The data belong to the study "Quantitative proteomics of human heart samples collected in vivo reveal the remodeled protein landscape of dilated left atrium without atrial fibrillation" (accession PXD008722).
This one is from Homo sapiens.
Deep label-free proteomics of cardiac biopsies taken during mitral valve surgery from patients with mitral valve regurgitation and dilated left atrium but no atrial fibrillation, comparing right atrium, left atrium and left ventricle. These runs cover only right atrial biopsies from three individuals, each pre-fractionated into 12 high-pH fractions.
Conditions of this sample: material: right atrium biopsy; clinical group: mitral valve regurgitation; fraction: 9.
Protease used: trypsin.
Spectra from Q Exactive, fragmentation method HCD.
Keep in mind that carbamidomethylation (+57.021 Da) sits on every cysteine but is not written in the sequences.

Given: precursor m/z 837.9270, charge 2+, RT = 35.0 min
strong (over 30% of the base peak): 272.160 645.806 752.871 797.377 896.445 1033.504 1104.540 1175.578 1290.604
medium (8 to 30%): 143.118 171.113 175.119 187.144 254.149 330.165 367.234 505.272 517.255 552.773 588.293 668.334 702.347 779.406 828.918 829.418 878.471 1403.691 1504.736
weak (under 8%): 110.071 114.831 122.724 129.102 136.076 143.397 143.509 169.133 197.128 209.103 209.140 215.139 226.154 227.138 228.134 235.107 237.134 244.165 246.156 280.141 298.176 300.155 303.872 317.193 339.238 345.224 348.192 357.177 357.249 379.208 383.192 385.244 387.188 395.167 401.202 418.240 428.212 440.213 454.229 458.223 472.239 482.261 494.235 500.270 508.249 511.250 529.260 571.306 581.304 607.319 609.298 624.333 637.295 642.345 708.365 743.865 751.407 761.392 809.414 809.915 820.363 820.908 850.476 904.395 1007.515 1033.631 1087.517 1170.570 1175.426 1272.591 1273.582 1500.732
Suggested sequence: GITIN(deam)AAHVEYSTAAR
Conf.: 0.99
Chemical formula: C72H115N21O25
Theoretical neutral mass: 1673.8373 Da
Precursor mass error: +1.3 ppm
Explained intensity: 92%
Bond coverage: 15 of 15
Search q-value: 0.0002
Taxon: Homo sapiens
Observed mass: 1673.839 Da
Order not shown by the fragments: none
Labelled peaks:
175.119,y1
246.156,y2
317.193,y3
418.240,y4
505.272,y5
668.334,y6
797.377,y7
896.445,y8
1033.504,y9
517.255,y9^2
1104.540,y10
552.773,y10^2
1175.578,y11
588.293,y11^2
1290.604,y12
645.806,y12^2
1403.691,y13
702.347,y13^2
1504.736,y14
752.871,y14^2
809.414,y15^2
171.113,b2
272.160,b3
385.244,b4
500.270,b5
571.306,b6
642.345,b7
779.406,b8
878.471,b9
1007.515,b10
1170.570,b11
1500.732,b15
440.213,y8-NH3^2
508.249,y9-H2O^2
1087.517,y10-NH3
1272.591,y12-H2O
1273.582,y12-NH3
637.295,y12-NH3^2
743.865,y14-H2O^2
254.149,b3-H2O
367.234,b4-H2O
482.261,b5-H2O
624.333,b7-H2O
761.392,b8-H2O
143.118,a2
244.165,a3
357.249,a4
751.407,a8
850.476,a9
828.918,precursor-H2O^2
829.418,precursor-NH3^2
187.144,int(IT-CO)
197.128,int(IT-H2O)
209.103,int(AH)
209.140,int(HV-CO)
215.139,int(IT)
237.134,int(HV)
280.141,int(AAH)
300.155,int(IN(deam)A)
330.165,int(TIN(deam))
379.208,int(AAHV)
395.167,int(N(deam)AAH)
401.202,int(TIN(deam)A)
110.071,imm(H)
136.076,imm(Y)
809.915,y15^2+i